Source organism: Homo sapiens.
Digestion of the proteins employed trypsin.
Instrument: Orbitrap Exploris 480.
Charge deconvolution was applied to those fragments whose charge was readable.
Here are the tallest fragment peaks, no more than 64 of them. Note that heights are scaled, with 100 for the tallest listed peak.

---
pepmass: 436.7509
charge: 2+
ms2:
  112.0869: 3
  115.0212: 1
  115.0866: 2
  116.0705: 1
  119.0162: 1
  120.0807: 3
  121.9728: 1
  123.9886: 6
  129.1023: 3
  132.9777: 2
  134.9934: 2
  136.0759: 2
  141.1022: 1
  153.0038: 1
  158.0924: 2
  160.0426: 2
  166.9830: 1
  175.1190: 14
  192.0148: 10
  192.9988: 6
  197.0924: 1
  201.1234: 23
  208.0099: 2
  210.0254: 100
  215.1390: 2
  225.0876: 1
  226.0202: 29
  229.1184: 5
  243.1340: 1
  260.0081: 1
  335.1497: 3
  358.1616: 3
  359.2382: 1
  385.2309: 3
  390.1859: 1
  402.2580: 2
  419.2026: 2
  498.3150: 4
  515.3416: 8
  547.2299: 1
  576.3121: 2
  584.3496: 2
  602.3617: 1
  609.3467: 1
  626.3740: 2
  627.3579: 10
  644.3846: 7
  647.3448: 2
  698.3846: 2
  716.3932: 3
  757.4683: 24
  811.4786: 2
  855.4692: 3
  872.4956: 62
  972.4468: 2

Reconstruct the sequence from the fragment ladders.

The precursor is at m/z 436.7509, its charge is 2+, and its neutral mass is 871.487 Da.

Take water plus a proton (19.018) as the start and read the y series from the C-terminus:
y1 175.1190: +156.1012 = R
y3 402.2580: +227.1390 = a gap that could be A + R, or L/I + N, or Q + V
y4 515.3416: +113.0836 = L/I
y5 644.3846: +129.0430 = possibly E
y6 757.4683: +113.0837 = L/I
Delta (MH+ - last y): 115.03 = D

b ladder, read from the N-terminal end, beginning with a proton (1.007):
b2 229.1184: +228.1111 = a gap that could be D + L/I, or E + V, or M + P
b3 358.1616: +129.0432 = possibly E
b(n) 698.3846: +340.2230 = a gap of unknown composition
Taking water and the last b ion from MH+ leaves 156.10 = R

Reading, N- to C-terminus: DL<gap 129.0432>L<gap 227.1390>R (unresolved stretches are given as masses). Any L could be I.

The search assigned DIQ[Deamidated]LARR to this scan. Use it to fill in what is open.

- Q[Deamidated]: calculated 129.043, observed 129.0432
- AR: calculated 227.138, observed 227.1390
The peptide's calculated mass is 871.488 Da.

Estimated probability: 98%
Peak identities:
ion	m/z
y(1)	175.1190
y(3)	402.2580
y(4)	515.3416
y(5)	644.3846
y(6)	757.4683
b(2)	229.1184
b(3)	358.1616
b(6)	698.3846
y(1)-NH3	158.0924
y(3)-NH3	385.2309
y(4)-NH3	498.3150
y(5)-NH3	627.3579
a(2)	201.1234
prec	872.4956
imm. R-NH3	112.0869